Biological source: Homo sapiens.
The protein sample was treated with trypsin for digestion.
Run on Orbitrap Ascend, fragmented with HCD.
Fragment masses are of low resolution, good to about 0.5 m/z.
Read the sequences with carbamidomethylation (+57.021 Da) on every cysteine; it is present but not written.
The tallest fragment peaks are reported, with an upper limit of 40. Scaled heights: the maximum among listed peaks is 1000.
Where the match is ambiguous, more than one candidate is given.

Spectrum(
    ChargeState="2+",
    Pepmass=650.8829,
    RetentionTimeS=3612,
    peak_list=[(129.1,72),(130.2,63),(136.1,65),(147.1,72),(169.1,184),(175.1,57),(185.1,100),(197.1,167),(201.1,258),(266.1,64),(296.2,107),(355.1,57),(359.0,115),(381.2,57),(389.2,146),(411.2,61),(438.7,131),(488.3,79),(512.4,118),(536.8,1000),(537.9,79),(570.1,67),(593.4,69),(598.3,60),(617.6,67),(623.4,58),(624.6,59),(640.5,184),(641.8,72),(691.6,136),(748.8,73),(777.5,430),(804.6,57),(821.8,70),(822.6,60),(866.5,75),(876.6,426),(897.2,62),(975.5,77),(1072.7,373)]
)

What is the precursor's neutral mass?
1299.751 Da, calculated as (m/z − 1.00728) × 2.

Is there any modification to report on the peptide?
Yes. To report: a heavy SILAC label on R11.

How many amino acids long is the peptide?
11 residues in total.

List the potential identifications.
1. DIPVVHQLLTR[+10.0083]: very high, 99%

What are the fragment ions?
y_9++ 536.8 | y_6+ 777.5 | y_7+ 876.6 | y_9+ 1072.7 | a_2+ 201.1 | y_5+ 640.5 | y_6++ 389.2 | y_7++ 438.7 | y_4+ 512.4 | y_1+ 185.1 | y_8++ 488.3 | y_8+ 975.5 | y_10++ 593.4 | y_5-NH3+ 623.4